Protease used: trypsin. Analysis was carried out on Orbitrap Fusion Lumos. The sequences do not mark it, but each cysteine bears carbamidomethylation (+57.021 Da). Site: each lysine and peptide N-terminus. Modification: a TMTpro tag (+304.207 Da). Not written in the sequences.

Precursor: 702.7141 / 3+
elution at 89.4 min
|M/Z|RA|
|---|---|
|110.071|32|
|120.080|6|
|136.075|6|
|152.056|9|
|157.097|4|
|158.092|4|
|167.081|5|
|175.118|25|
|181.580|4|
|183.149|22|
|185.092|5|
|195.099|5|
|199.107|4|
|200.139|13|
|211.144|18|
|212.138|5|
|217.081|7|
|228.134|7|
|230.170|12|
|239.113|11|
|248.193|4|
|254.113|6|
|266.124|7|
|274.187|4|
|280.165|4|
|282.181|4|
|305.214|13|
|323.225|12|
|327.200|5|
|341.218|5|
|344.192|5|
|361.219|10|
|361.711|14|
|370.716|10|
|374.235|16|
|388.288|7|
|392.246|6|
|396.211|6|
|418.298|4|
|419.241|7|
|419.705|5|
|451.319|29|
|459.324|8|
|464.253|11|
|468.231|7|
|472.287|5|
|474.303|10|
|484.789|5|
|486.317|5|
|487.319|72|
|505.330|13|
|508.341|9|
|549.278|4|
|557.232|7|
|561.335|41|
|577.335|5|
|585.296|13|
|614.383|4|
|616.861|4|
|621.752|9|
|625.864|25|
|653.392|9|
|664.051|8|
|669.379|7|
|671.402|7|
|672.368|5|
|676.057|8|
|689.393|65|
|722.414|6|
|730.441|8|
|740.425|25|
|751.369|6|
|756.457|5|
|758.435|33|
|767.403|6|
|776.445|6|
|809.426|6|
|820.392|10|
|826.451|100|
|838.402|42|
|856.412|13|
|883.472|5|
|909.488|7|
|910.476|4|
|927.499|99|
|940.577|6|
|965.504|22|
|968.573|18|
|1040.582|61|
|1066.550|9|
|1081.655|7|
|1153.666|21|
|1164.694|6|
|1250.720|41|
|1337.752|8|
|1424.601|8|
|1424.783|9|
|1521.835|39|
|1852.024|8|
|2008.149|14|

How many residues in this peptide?
Its length is 16 residues.

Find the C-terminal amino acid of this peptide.
R, arginine.

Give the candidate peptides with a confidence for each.
1) S(+79.97)LPSSPLLTHQSISVR (confidence 0.95)

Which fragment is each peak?
826.45	y7+
927.50	y8+
487.32	b2-H3PO4+
689.39	y6+
1040.58	y9+
838.40	b5-H2O+
1250.72	y11+
561.34	y5+
1521.84	y14+
758.44	b5-H3PO4+
110.07	H immonium
625.86	y11++
175.12	y1+
183.15	int LP-CO
1153.67	y10+
968.57	b7-H3PO4+
211.14	int LP
856.41	b5+
305.21	whole tag
585.30	b2+
464.25	y8++
239.11	int TH
361.22	y3+
474.30	y4+
1424.78	y13+
1066.55	b7+
1337.75	y12+
909.49	y8-H2O+
671.40	b4-H3PO4+
669.38	y12++
1081.66	b8-H3PO4+
266.12	int HQ
809.43	y7-NH3+
751.37	b4-H2O+
167.08	int PS-H2O
344.19	y3-NH3+
185.09	int PS
577.34	y10++
672.37	y6-NH3+
157.10	int PS-CO
274.19	y2+
910.48	y8-NH3+
616.86	y11-H2O++
158.09	y1-NH3+

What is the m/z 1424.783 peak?
m/z 1424.783: y13+, the last 13 residues (SSPLLTHQSISVR), charge 1+.

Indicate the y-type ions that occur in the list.
y1, y2, y3, y4, y5, y6, y7, y8, y9, y10, y11, y12, y13 and y14.

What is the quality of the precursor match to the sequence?
Against the calculated m/z of 702.7142, the error is -0.1 ppm.